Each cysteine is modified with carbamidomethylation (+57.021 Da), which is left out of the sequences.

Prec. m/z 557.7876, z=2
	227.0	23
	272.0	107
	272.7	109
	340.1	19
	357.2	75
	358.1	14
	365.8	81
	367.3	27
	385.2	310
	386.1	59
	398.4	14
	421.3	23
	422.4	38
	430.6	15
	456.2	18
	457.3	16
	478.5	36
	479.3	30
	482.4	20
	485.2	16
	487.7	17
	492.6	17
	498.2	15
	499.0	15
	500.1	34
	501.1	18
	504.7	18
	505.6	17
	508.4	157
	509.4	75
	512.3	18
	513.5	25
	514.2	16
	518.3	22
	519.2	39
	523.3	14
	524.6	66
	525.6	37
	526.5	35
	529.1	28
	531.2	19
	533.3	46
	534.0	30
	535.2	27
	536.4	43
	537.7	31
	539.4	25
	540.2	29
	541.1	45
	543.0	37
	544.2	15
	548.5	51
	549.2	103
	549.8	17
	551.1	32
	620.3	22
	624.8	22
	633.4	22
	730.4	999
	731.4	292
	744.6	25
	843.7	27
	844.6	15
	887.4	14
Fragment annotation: 536.4 -> y4+ | 730.4 -> y6+ +PP | 365.8 -> y6++ | 385.2 -> b4+ | 482.4 -> b5+ +P | 519.2 -> y4-NH3+ | 367.3 -> b4-H2O+ | 357.2 -> a4+ | 272.0 -> y2+ or b3+ | 386.1 -> b4+ M+1 | 731.4 -> y6+ M+1
Candidates, best first:
  SALLPPPS(ph)PR [99%]
Mods: phosphorylation on S8; Monoisotopic mass: 1113.5584 Da; Precursor error: +2.0 ppm; Bonds covered: 3 of 9; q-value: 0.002; From protein: Striated muscle-specific serine/threonine-protein kinase (Speg, Q62407); Species: Mus musculus; Order not shown by the fragments: S1-L4, P7-R10

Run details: Organism(s): Mus musculus. Sample conditions: material: heart; extract: phosphopeptide enrichment (Fe-IMAC); method: LTQ Orbitrap Velos, CID ion trap MS/MS. For digestion, trypsin was used. Fragmentation technique: CID. Low-resolution MS/MS; allow 0.5 m/z on fragment masses.